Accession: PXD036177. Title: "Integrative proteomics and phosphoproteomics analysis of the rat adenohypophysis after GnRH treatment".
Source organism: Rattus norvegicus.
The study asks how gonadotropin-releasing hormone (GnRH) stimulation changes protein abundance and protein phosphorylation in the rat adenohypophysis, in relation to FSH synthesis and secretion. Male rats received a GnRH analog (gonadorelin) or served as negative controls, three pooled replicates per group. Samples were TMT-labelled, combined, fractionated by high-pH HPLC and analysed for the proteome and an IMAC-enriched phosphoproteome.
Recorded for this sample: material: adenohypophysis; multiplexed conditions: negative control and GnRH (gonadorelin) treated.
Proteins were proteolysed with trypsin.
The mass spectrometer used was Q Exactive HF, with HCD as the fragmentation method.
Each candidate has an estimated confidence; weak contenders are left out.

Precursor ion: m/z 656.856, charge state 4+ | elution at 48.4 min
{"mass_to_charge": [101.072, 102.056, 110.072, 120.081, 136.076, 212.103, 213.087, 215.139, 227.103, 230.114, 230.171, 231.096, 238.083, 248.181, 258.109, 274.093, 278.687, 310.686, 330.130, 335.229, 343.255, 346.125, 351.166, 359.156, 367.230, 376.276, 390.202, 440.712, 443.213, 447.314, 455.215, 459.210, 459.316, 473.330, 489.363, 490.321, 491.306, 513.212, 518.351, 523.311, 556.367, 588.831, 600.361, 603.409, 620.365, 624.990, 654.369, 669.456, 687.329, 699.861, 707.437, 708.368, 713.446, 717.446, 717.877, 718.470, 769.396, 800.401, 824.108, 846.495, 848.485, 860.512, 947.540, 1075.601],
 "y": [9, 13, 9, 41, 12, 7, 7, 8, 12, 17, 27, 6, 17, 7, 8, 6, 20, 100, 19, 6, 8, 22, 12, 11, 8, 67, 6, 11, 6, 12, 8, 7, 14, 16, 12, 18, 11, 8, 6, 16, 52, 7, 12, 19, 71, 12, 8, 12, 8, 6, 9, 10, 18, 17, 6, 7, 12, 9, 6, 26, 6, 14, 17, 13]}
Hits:
1) [TMT6plex]-LFLNETQTQEITEDIPM[Oxidation]K[TMT6plex] (prob. 0.99)
Modified residues: a TMT 6/10/11-plex tag on the N-terminus, oxidation on M17 and a TMT 6/10/11-plex tag on K18 | Chemical formula: C110[13C]8H192N24[15N]2O38S | Explained intensity: 66% | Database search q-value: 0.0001 | Source protein: Isoleucine--tRNA ligase, cytoplasmic (Iars1, F1LS86) | Protein positions: 1227-1244 | Order not fixed by the main ion series: T8-D14
Matched peaks: y1 at 376.276, y2 at 523.311, y3 at 620.365, y3++ at 310.686, y4++ at 367.230, b1 at 343.255, b2 at 490.321, b3 at 603.409, b4 at 717.446, b5 at 846.495, b6 at 947.540, b7 at 1075.601, y2-CH4SO at 459.316, y3-CH4SO at 556.367, y3-CH4SO++ at 278.687, y4-CH4SO++ at 335.229, internal TQ-H2O at 212.103, internal ET-H2O at 213.087, internal IT at 215.139, internal TQ at 230.114, internal ET at 231.096, internal QE at 258.109, internal TED at 346.125, internal ETQ at 359.156, internal EDIP at 455.215, internal ITED at 459.210, imm(Q) at 101.072, imm(E) at 102.056, imm(F) at 120.081, intact tag at 230.171